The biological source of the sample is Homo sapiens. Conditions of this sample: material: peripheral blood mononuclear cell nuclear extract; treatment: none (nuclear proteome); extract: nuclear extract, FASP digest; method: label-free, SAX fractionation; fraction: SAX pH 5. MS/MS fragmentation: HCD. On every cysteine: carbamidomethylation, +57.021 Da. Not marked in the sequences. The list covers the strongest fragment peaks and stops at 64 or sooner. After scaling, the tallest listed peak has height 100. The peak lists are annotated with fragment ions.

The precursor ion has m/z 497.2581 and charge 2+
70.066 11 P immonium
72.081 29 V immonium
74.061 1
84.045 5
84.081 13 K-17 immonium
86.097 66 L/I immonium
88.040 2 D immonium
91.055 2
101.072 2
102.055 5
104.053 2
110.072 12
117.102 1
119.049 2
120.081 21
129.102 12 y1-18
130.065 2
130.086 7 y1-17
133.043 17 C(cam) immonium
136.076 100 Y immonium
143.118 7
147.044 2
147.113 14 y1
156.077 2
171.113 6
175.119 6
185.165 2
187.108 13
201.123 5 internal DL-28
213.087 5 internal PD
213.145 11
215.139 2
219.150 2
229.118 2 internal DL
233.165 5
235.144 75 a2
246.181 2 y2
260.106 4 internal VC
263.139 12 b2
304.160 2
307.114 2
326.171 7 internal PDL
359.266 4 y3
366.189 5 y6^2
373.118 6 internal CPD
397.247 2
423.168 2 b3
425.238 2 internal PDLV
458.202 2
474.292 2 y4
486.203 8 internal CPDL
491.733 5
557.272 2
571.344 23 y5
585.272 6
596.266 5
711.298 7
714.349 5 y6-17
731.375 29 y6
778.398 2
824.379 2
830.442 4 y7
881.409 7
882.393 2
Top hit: YVCPDLVK
Match confidence: confident, 99%
Molecular formula: C45H72N10O13S
Error: +1.6 ppm
Explained intensity: 75%
From protein: Actin-related protein 3 (ACTR3, P61158)
Position in protein: 233-240
Organism: Homo sapiens
Stretches of unproven order: none